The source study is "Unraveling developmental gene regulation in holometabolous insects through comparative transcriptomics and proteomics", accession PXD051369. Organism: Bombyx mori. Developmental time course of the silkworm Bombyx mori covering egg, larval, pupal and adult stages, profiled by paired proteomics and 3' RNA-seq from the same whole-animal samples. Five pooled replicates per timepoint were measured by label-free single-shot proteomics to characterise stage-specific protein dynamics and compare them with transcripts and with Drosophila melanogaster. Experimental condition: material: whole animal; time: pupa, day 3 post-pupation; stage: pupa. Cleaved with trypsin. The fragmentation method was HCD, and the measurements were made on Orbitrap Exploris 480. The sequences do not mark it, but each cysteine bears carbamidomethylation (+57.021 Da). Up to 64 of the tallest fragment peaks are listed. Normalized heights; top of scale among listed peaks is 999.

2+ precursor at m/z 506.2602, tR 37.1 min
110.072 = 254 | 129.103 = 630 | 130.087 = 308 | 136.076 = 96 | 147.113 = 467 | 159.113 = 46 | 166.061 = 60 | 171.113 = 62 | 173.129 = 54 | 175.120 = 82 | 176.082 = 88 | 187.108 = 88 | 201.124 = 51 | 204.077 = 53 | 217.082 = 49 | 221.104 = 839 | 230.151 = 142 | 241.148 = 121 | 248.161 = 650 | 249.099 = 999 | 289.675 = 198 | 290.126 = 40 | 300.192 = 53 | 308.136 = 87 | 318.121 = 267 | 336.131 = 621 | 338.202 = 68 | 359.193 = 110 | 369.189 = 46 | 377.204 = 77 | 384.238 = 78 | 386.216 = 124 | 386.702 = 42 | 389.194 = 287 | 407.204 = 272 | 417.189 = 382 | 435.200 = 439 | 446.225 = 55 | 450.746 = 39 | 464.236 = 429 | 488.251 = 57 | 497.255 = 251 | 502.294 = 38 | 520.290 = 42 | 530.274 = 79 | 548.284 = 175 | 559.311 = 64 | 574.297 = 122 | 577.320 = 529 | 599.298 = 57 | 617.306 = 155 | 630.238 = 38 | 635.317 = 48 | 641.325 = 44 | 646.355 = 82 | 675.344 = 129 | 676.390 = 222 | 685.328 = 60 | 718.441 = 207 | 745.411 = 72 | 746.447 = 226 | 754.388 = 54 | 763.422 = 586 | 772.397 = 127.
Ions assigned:
147.113,y1 +K
248.161,y2 +T
377.204,y3 +E
464.236,y4 +S
577.320,y5 +L
676.390,y6 +V
763.422,y7 +S
450.746,y8^2 +H
249.099,b2 +[Gln->pyro-Glu]-QH
336.131,b3 +S
435.200,b4 +V
548.284,b5 +L
635.317,b6 +S
129.103,y1-18
130.087,y1-17
230.151,y2-18
359.193,y3-18
446.225,y4-18
559.311,y5-18
745.411,y7-18
318.121,b3-18
417.189,b4-18
530.274,b5-18
617.306,b6-18
221.104,a2
308.136,a3
407.204,a4
520.290,a5
497.255,precursor-18^2
159.113,int(SV-28)
173.129,int(LS-28)
187.108,int(SV)
201.124,int(LS)
217.082,int(SE)
300.192,int(SVL)
110.072,immonium H
Potential peptides:
#1 [Gln->pyro-Glu]-QHSVLSETK (high, 99%)
Molecular formula: C43H70N12O16 | Theoretical neutral mass: 1010.5033 Da | Organism: Bombyx mori